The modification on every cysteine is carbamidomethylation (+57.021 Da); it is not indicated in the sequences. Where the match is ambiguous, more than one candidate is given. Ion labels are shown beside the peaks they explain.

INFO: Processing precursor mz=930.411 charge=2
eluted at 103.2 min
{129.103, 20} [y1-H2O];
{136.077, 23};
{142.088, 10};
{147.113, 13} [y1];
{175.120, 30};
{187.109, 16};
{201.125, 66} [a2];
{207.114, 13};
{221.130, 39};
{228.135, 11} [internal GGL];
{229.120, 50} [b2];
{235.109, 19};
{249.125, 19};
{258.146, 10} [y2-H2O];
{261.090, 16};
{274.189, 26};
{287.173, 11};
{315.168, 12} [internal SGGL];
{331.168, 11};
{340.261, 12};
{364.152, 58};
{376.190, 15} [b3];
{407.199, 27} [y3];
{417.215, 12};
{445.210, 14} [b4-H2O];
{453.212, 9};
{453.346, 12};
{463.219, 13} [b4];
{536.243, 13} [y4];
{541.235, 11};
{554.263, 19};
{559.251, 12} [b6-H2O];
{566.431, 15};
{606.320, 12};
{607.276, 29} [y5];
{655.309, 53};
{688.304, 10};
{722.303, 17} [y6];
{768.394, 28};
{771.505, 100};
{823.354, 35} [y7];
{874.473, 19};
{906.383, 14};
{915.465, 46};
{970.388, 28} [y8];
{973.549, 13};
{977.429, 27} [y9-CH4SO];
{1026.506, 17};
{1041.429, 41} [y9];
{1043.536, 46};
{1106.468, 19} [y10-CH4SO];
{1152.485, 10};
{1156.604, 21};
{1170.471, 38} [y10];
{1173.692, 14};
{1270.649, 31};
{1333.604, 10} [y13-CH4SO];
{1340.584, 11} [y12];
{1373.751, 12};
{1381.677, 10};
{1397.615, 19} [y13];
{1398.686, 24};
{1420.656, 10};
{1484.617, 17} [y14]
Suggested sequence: DLFSGGLEAM(+15.99)TDAEMEK
Probability correct: 0.99
Theoretical neutral mass: 1858.7965 Da
Matched intensity: 39%
Precursor neutral mass: 1858.807 Da
Residues the ladder does not order: D1-L2, G6-L7, M15-E16
Further peaks fit a co-eluting peptide: TFDVQNLQFITTYDR, charge 2, m/z 930.97; its peaks: y1 175.120, b2 249.125, b3 364.152, y3 453.212, y4 554.263, y5 655.309, y6 768.394, y7 915.465, y9 1156.604, y10 1270.649

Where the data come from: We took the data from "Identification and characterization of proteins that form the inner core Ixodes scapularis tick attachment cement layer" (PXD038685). The study covers Ixodes scapularis and Oryctolagus cuniculus. Cleavage enzyme: trypsin. Spectra from Q Exactive HF.